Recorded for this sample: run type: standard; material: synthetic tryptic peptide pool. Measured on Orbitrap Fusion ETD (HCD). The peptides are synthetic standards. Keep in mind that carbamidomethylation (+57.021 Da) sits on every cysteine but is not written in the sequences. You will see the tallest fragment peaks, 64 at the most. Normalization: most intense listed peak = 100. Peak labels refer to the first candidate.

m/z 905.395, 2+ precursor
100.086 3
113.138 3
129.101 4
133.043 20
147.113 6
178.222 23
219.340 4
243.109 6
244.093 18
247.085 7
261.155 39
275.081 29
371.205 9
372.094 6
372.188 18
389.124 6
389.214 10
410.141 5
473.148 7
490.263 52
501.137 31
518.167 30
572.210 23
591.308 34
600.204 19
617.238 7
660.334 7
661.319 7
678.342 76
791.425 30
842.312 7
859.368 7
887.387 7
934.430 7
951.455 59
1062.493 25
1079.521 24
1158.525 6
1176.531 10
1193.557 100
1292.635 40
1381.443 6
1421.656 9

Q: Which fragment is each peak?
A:
y(1)-H2O 129.101
Imm-C(cam) 133.043
y(1) 147.113
internal-NQ 243.109
internal-NE 244.093
a(3) 247.085
y(2) 261.155
b(3) 275.081
y(3)-H2O 371.205
b(4)-NH3 372.094
y(3)-NH3 372.188
b(4) 389.124
y(3) 389.214
y(4) 490.263
b(5)-NH3 501.137
b(5) 518.167
y(5) 591.308
b(6)-NH3 600.204
b(6) 617.238
y(6)-H2O 660.334
y(6)-NH3 661.319
y(6) 678.342
y(7) 791.425
b(8)-NH3 842.312
y(8)-NH3 934.430
y(8) 951.455
y(9)-NH3 1062.493
y(9) 1079.521
y(10)-NH3 1176.531
y(10) 1193.557
y(11) 1292.635
y(12) 1421.656

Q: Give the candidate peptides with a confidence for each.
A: GGCNEVNQCLSTTQNK
Confidence: confident, 99%

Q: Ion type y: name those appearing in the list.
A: y1, y2, y3, y4, y5, y6, y7, y8, y9, y10, y11 and y12.

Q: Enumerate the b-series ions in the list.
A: b3, b4, b5 and b6.

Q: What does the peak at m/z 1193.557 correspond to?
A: The ion y(10) accounts for m/z 1193.557: the last 10 residues (NQCLSTTQNK), charge 1+.

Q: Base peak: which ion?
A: Assignment for m/z 1193.557: y(10), i.e. the last 10 residues (NQCLSTTQNK), charge 1+.